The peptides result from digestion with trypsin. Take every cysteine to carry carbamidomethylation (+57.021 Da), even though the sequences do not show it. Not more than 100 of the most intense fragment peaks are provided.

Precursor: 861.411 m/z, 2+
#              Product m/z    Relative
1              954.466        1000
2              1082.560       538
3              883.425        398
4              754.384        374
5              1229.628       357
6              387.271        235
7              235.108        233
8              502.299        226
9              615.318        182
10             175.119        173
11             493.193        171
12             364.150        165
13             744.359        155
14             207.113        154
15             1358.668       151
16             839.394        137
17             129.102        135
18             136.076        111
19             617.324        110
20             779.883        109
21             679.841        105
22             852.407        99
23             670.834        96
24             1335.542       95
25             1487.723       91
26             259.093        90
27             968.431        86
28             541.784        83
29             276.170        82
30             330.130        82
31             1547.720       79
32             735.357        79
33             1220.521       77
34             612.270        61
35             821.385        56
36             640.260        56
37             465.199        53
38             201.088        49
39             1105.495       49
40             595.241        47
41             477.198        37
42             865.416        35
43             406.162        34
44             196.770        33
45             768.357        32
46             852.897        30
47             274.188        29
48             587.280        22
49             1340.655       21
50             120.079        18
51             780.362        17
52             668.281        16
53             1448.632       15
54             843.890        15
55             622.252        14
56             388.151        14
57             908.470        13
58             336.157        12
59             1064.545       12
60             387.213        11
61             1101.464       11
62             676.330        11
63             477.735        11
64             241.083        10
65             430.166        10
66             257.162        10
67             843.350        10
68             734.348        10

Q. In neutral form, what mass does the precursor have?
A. Multiplying (m/z − 1.00728) by 2 gives a neutral mass of 1720.807 Da.

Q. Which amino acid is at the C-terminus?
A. R, arginine.

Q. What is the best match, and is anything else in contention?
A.
1. YAEEFKAEHDDLVR (confidence 99%)

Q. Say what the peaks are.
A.
y(8) 954.47
y(9) 1082.56
y(7) 883.43
y(6) 754.38
y(10) 1229.63
y(3) 387.27
b(2) 235.11
y(4) 502.30
y(10)²⁺ 615.32
y(1) 175.12
b(4) 493.19
b(3) 364.15
y(12)²⁺ 744.36
a(2) 207.11
y(11) 1358.67
b(7) 839.39
imm. Y 136.08
y(5) 617.32
y(13)²⁺ 779.88
y(11)²⁺ 679.84
prec-H2O²⁺ 852.41
y(11)-H2O²⁺ 670.83
b(11) 1335.54
y(12) 1487.72
int. EE 259.09
b(8) 968.43
y(9)²⁺ 541.78
int. FK 276.17
int. AEE 330.13
y(12)-H2O²⁺ 735.36
b(10) 1220.52
a(5) 612.27
b(7)-H2O 821.39
b(5) 640.26
a(4) 465.20
int. AE 201.09
b(9) 1105.50
int. AEEF 477.20
y(7)-H2O 865.42
int. EEF 406.16
b(6) 768.36
prec-NH3²⁺ 852.90
y(2) 274.19
y(11)-H2O 1340.66
imm. F 120.08
b(11)²⁺ 668.28
b(12) 1448.63
b(5)-H2O 622.25
int. EEF-H2O 388.15
a(3) 336.16
y(9)-H2O 1064.55
y(8)²⁺ 477.74
int. EE-H2O 241.08
y(2)-NH3 257.16

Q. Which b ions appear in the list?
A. b2, b3, b4, b5, b6, b7, b8, b9, b10, b11 and b12.

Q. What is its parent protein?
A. Transketolase (SMACR_04018, A0A8S8ZPE7), residues 320 to 333.

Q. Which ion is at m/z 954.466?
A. Identity of m/z 954.466: y(8) - the last 8 residues (AEHDDLVR), charge 1+.